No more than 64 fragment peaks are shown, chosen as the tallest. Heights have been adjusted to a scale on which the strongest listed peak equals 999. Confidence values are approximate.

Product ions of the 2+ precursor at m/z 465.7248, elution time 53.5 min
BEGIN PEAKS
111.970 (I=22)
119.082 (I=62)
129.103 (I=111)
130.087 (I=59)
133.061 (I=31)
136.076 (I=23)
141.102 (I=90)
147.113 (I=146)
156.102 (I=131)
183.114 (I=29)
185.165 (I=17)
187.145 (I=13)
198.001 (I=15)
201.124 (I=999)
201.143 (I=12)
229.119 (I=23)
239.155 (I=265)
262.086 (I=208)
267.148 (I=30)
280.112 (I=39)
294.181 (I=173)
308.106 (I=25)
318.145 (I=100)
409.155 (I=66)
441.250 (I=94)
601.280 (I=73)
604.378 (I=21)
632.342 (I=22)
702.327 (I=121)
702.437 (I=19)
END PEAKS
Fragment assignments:
- y_1 +K, 147.113
- y_2 +F, 294.181
- y_3 +F, 441.250
- y_4 +C[Carbamidomethyl], 601.280
- y_5 +T, 702.327
- b_2 +DI, 229.119
- y_1-H2O, 129.103
- y_1-NH3, 130.087
- a_2, 201.124
- internal TC[Carbamidomethyl], 262.086
- internal C[Carbamidomethyl]F-CO, 280.112
- internal C[Carbamidomethyl]F, 308.106
- internal TC[Carbamidomethyl]F, 409.155
Candidate: DITC[Carbamidomethyl]FFK (99%)
Mass error: +3.6 ppm
Intensity explained: 70%
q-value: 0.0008
Residues whose order the peaks leave open: D1-I2

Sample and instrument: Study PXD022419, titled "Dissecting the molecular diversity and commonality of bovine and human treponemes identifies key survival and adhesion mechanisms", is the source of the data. Experimental condition: organism: Treponema pedis; material: cell pellet. Peptides were generated by digestion with trypsin. MS/MS acquired on Q Exactive.